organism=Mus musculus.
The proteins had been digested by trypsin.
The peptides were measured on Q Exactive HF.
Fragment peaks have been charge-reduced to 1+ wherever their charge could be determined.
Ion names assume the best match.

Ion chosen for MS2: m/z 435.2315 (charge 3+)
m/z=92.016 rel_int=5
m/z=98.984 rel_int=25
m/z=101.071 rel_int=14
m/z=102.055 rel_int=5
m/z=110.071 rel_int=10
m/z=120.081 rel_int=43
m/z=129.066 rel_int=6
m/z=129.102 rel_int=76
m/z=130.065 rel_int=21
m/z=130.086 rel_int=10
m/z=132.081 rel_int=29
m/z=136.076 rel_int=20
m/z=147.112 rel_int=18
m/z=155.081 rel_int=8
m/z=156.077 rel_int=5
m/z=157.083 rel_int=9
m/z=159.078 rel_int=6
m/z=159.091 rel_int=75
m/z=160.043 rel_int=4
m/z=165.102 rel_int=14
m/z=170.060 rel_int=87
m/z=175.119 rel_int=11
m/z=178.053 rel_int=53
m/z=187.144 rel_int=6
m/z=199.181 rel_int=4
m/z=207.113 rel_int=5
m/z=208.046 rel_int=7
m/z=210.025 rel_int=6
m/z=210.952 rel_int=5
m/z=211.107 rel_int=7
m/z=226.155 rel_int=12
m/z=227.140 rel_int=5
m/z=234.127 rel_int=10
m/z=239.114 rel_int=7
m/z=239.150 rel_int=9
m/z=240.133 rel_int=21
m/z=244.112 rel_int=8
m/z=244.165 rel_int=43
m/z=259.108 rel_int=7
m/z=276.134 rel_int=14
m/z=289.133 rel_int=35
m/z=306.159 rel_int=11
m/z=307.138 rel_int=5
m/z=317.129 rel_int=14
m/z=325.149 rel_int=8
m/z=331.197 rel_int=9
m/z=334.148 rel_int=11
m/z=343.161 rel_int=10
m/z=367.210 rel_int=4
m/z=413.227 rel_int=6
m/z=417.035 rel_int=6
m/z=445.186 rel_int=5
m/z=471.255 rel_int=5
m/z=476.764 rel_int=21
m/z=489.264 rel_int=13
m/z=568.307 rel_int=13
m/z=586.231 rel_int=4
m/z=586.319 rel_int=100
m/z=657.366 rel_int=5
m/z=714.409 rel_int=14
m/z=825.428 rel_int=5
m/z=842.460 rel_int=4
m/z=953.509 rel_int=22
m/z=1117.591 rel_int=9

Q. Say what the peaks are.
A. 101.071: immonium Q, 120.081: immonium F, 129.102: y1-H2O, 130.086: y1-NH3, 147.112: y1, 159.091: immonium W, 226.155: y2-H2O, 227.140: y2-NH3, 244.165: y2, 306.159: a2, 331.197: y3, 343.161: int. PGTS, 413.227: y8-NH3 2+, 445.186: b3-NH3, 471.255: y5-H2O, 476.764: y9-H2O 2+, 489.264: y5, 568.307: y6-H2O, 586.319: y6, 714.409: y7, 842.460: y8, 953.509: y9-NH3, 1117.591: y10

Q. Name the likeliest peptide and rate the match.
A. {"WFQQKPGTSPK": "99%"}